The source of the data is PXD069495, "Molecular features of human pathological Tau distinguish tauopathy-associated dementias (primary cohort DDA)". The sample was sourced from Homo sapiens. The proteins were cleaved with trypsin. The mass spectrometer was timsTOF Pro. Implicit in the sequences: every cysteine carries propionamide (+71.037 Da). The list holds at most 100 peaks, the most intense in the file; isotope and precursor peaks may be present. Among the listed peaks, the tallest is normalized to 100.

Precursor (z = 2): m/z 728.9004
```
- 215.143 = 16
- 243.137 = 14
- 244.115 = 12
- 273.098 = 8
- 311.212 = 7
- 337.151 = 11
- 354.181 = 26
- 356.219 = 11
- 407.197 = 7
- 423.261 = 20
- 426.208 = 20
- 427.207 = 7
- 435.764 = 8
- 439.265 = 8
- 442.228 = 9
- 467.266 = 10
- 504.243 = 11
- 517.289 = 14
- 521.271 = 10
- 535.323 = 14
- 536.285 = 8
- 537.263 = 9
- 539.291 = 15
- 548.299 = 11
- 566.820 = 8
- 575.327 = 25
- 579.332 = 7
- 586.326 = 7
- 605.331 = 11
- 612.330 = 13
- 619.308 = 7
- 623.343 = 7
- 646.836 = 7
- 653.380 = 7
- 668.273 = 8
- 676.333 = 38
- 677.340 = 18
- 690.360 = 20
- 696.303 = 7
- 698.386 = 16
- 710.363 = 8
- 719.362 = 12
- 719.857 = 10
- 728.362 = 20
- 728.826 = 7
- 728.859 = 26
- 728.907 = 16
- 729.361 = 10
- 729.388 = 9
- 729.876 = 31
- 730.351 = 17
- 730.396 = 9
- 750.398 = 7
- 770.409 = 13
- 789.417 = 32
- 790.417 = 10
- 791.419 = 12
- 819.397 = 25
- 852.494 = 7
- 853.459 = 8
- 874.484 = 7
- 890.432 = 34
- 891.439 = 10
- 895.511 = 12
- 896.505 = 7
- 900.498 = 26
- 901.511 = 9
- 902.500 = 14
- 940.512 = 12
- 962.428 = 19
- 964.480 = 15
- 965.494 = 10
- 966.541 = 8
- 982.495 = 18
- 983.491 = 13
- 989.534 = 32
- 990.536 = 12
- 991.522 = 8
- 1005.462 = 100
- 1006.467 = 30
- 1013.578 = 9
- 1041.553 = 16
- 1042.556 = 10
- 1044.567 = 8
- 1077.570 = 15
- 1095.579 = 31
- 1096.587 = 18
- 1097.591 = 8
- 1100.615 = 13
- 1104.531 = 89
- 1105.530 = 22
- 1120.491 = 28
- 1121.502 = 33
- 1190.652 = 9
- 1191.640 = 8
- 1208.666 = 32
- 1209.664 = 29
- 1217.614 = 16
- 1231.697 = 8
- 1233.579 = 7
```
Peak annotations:
mz,ion
900.498,y8
1013.578,y9
1100.615,y10
243.137,b2
770.409,b7
982.495,b9
1095.579,b10
548.299,b10²⁺
1208.666,b11
964.480,b9-H2O
1077.570,b10-H2O
1190.652,b11-H2O
1191.640,b11-NH3
983.491,b9 13C
1096.587,b10 13C
1097.591,b10 13C2
1209.664,b11 13C
Peptide matches:
- ELNSLGRPDILVM (99%)
Modifications: none
Chemical formula: C63H109N17O20S
Error: +7.3 ppm
Bonds covered: 8 of 12
Protein's organism: Homo sapiens